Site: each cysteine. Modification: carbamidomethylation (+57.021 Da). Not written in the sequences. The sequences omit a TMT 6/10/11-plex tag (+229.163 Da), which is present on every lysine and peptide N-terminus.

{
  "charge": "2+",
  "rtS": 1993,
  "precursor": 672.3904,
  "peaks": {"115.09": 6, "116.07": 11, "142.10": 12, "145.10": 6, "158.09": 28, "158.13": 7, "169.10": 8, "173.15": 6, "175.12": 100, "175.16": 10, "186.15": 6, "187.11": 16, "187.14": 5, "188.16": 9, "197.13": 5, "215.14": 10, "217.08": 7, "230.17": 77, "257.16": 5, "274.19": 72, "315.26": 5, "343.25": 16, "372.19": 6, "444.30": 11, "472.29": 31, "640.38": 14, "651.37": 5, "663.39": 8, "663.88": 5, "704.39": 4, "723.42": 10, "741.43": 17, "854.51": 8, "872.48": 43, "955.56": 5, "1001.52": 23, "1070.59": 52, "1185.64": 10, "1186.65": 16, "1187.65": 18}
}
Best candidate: IEPATITDVR (99%)
Modifications: only the fixed ones; Formula: C56[13C]4H103N14[15N]O19; Monoisotopic mass: 1342.7659 Da; Matched intensity: 81%; Cleavages seen: 8 of 9; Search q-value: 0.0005; Measured neutral mass: 1342.766 Da; Order not shown by the fragments: P3-A4
Ions assigned: 158.09 -> y1-NH3+, 169.10 -> int PA, 175.12 -> y1+, 187.14 -> int TI-CO, 197.13 -> int TI-H2O, 215.14 -> int TI, 217.08 -> int TD, 230.17 -> cleaved tag, 257.16 -> y2-NH3+, 274.19 -> y2+, 315.26 -> a1+, 343.25 -> b1+, 372.19 -> y3-NH3+, 444.30 -> a2+, 472.29 -> b2+, 640.38 -> b4+, 663.39 -> parent-H2O++, 663.88 -> parent-NH3++, 704.39 -> y6+, 723.42 -> b5-H2O+, 741.43 -> b5+, 854.51 -> b6+, 872.48 -> y8+, 955.56 -> b7+, 1001.52 -> y9+, 1070.59 -> b8+

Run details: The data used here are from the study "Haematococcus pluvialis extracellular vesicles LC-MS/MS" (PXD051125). Recorded for this sample: organism: Haematococcus pluvialis; material: extracellular vesicles from culture medium; treatment: high light (350 µmol/m2/s) and sodium acetate (45 mM) stress; extract: exosome protein extraction kit, tryptic peptides; method: TMT labelling, HPLC fractionation, LC-MS/MS. Protease for the digest: trypsin.